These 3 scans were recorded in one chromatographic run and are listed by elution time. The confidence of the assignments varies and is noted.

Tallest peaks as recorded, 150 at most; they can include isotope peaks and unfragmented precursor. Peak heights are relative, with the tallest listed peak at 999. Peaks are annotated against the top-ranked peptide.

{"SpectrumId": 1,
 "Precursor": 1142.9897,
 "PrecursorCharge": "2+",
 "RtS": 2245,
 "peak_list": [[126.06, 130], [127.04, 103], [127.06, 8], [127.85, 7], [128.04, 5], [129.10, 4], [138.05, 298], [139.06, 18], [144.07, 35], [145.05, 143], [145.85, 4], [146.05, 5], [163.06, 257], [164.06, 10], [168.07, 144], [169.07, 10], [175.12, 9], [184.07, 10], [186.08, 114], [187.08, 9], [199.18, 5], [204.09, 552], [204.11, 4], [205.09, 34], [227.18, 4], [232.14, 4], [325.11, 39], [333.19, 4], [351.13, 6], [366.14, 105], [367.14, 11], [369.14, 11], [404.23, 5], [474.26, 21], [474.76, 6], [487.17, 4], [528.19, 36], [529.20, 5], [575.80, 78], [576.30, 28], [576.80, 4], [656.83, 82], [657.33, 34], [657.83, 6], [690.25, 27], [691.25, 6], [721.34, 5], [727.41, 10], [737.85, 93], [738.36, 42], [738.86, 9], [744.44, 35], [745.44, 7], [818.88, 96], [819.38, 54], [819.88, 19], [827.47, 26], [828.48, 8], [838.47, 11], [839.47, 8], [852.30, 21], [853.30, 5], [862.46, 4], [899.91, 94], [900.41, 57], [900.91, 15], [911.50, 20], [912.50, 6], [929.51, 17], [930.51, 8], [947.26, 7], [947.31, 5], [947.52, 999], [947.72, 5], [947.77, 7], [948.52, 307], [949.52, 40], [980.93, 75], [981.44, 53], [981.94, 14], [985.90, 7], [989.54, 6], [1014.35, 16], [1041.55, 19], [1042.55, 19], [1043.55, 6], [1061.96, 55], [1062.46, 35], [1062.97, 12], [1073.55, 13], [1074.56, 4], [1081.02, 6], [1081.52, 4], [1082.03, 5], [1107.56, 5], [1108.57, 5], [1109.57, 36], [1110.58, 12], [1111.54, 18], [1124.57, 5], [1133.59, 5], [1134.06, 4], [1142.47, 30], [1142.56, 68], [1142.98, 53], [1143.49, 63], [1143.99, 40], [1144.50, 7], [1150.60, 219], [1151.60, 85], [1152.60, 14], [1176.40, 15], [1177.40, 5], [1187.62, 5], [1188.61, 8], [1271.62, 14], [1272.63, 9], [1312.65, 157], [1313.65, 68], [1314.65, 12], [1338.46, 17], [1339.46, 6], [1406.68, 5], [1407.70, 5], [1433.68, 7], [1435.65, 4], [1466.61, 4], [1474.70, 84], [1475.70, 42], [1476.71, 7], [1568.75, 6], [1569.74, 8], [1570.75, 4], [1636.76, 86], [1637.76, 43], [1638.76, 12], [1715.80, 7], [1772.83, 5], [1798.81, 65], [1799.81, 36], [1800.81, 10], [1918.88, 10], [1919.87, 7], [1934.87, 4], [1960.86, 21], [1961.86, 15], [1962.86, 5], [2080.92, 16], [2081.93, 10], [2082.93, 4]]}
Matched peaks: none
Putative IDs: unknown

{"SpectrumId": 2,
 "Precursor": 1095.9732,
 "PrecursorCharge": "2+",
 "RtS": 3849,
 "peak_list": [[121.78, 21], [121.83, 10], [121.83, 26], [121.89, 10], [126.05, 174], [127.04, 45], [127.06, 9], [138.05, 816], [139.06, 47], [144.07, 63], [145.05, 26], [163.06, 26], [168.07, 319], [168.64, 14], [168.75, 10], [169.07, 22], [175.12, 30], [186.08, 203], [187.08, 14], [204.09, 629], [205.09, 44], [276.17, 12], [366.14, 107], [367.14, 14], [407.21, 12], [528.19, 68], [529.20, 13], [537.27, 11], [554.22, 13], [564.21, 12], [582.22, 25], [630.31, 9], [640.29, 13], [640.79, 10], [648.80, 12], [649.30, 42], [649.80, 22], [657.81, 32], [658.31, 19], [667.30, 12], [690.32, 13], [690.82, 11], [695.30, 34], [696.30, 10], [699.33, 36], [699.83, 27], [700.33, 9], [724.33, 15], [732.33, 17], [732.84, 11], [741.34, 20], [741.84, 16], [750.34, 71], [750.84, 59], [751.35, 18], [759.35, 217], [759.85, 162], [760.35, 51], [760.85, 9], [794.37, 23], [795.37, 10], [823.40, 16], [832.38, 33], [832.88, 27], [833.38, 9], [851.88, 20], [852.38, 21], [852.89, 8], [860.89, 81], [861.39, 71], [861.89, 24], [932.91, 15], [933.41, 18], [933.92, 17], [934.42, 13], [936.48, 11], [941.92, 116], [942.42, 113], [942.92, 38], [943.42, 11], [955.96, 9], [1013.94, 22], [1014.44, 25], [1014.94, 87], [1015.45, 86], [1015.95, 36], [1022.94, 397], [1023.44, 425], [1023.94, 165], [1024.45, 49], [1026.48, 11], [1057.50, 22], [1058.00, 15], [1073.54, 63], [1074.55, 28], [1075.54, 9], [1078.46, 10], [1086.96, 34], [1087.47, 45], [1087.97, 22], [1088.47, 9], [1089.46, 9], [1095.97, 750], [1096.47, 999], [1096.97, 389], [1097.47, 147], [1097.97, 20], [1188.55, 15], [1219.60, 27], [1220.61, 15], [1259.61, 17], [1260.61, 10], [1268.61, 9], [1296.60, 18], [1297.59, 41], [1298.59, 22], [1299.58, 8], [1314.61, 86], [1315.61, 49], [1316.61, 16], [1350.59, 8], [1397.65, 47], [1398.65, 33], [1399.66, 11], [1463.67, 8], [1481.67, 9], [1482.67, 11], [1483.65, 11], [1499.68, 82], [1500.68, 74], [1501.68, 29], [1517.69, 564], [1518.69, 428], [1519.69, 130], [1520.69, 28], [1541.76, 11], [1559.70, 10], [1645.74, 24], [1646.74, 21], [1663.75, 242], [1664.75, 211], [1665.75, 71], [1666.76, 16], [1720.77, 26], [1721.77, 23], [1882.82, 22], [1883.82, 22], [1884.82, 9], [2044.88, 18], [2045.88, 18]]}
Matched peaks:
175.12: y(1) +R
276.17: y(2) +T
407.21: y(3) +M
582.22: b(5)
695.30: b(6) +L
794.37: b(7) +V
564.21: b(5)-H2O
554.22: a(5)
667.30: a(6)
138.05: HexNAc fragment
144.07: HexNAc fragment
168.07: HexNAc-2H2O
186.08: HexNAc-H2O
204.09: HexNAc
366.14: HexHexNAc
528.19: Hex2HexNAc
657.81: Y0++
759.35: Y1++
832.38: Y1+Fuc++
860.89: Y2++
941.92: Y3++
1022.94: Y4++
1314.61: Y0
1517.69: Y1
1663.75: Y1+Fuc
1720.77: Y2
1882.82: Y3
2044.88: Y4
1095.97: parent++
139.06: HexNAc fragment isotope
169.07: HexNAc-2H2O isotope
187.08: HexNAc-H2O isotope
205.09: HexNAc isotope
367.14: HexHexNAc isotope
529.20: Hex2HexNAc isotope
658.31: Y0++ isotope
696.30: b(6) isotope
759.85: Y1++ isotope
760.35: Y1++ 2nd isotope
760.85: Y1++ 3rd isotope
795.37: b(7) isotope
832.88: Y1+Fuc++ isotope
833.38: Y1+Fuc++ 2nd isotope
861.39: Y2++ isotope
861.89: Y2++ 2nd isotope
942.42: Y3++ isotope
942.92: Y3++ 2nd isotope
943.42: Y3++ 3rd isotope
1023.44: Y4++ isotope
1023.94: Y4++ 2nd isotope
1024.45: Y4++ 3rd isotope
1096.47: parent++ isotope
1096.97: parent++ 2nd isotope
1097.47: parent++ 3rd isotope
1315.61: Y0 isotope
1316.61: Y0 2nd isotope
1518.69: Y1 isotope
1519.69: Y1 2nd isotope
1520.69: Y1 3rd isotope
1664.75: Y1+Fuc isotope
1665.75: Y1+Fuc 2nd isotope
1666.76: Y1+Fuc 3rd isotope
1721.77: Y2 isotope
1883.82: Y3 isotope
1884.82: Y3 2nd isotope
2045.88: Y4 isotope
Putative IDs:
1) EEADHLVN[Glycan:HexNAc2Hex2Fuc1]MTR, 90%
Intensity explained: 81%
Backbone bonds with an ion: 6 of 10
Protein: Multi-binding protein (BmMBP, Q0KKW8)
Species: Bombyx mori
Residues the ladder does not order: E1-H5

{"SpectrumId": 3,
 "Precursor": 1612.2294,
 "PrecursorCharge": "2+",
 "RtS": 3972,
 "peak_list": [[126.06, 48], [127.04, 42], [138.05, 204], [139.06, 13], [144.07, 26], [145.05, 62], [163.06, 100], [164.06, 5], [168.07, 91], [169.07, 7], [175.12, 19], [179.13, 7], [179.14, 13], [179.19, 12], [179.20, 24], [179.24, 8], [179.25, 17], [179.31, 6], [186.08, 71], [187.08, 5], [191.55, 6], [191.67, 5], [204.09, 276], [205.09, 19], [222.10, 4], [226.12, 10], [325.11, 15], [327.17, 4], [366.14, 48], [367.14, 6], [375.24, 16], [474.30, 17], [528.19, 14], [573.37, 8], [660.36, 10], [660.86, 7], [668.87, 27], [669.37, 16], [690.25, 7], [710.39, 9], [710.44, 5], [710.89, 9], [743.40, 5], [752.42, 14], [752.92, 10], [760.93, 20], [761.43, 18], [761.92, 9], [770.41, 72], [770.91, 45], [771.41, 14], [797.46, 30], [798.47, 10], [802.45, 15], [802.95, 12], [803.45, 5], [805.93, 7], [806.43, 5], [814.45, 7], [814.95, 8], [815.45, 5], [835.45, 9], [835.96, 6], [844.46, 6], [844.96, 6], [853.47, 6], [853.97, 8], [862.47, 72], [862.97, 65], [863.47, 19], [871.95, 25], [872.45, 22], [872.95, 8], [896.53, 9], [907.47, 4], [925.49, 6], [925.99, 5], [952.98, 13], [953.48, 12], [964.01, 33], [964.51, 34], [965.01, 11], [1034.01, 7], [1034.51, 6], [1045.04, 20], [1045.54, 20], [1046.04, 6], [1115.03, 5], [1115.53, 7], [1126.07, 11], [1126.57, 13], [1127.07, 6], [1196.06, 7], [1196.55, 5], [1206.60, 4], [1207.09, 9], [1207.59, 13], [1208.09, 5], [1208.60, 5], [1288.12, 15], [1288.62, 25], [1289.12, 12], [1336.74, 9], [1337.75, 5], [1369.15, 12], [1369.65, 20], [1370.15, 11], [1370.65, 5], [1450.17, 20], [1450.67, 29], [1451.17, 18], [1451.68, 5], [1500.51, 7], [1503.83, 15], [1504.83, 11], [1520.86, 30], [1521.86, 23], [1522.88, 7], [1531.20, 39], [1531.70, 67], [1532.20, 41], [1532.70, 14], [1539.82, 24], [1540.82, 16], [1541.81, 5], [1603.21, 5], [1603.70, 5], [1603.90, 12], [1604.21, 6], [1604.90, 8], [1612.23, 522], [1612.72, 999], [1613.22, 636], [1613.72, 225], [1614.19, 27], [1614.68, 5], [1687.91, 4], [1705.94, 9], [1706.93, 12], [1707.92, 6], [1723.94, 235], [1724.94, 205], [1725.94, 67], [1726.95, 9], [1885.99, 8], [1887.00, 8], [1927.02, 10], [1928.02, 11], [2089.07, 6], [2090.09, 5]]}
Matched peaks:
175.12: y(1) +R
375.24: y(3) +TV
474.30: y(4) +V
573.37: y(5) +V
710.44: y(6) +H
797.46: y(7) +S
896.53: y(8) +V
1336.74: y(12)
668.87: y(12)++
660.36: y(12)-NH3++
138.05: HexNAc fragment
144.07: HexNAc fragment
168.07: HexNAc-2H2O
186.08: HexNAc-H2O
204.09: HexNAc
366.14: HexHexNAc
528.19: Hex2HexNAc
760.93: Y0++
862.47: Y1++
964.01: Y2++
1045.04: Y3++
1126.07: Y4++
1207.09: Y5++
1520.86: Y0
1723.94: Y1
1927.02: Y2
2089.07: Y3
1612.23: parent++
226.12: internal-PQ
327.17: internal-PQT
139.06: HexNAc fragment isotope
169.07: HexNAc-2H2O isotope
187.08: HexNAc-H2O isotope
205.09: HexNAc isotope
367.14: HexHexNAc isotope
660.86: y(12)-NH3++ isotope
669.37: y(12)++ isotope
761.43: Y0++ isotope
798.47: y(7) isotope
862.97: Y1++ isotope
863.47: Y1++ 2nd isotope
964.51: Y2++ isotope
965.01: Y2++ 2nd isotope
1045.54: Y3++ isotope
1046.04: Y3++ 2nd isotope
1126.57: Y4++ isotope
1127.07: Y4++ 2nd isotope
1207.59: Y5++ isotope
1208.09: Y5++ 2nd isotope
1208.60: Y5++ 3rd isotope
1337.75: y(12) isotope
1521.86: Y0 isotope
1522.88: Y0 2nd isotope
1612.72: parent++ isotope
1613.22: parent++ 2nd isotope
1613.72: parent++ 3rd isotope
1724.94: Y1 isotope
1725.94: Y1 2nd isotope
1726.95: Y1 3rd isotope
1928.02: Y2 isotope
2090.09: Y3 isotope
Putative IDs:
1) IAPQTN[Glycan:HexNAc2Hex8]VSHVVTVR, 90%
Intensity explained: 76%
Backbone bonds with an ion: 8 of 13
Protein: Translocon-associated protein subunit beta (732862, Q2F5V9)
Species: Bombyx mori
Residues the ladder does not order: I1-A2, P3-N6, T12-V13

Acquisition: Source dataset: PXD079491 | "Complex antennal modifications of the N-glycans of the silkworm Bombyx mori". Organism: Bombyx mori. Silkworm proteins, HILIC-enriched and trypsin-digested in solution (or gel bands in-gel digested), run on an Ultimate 3000 nano-HPLC with PepMap precolumn and a Q Exactive HF by LC-MS/MS. Conditions of this sample: extract: HILIC glycopeptide enrichment, trypsin in-solution digest. The digest was prepared with trypsin. The instrument in this experiment was Q Exactive HF; ions were fragmented by HCD.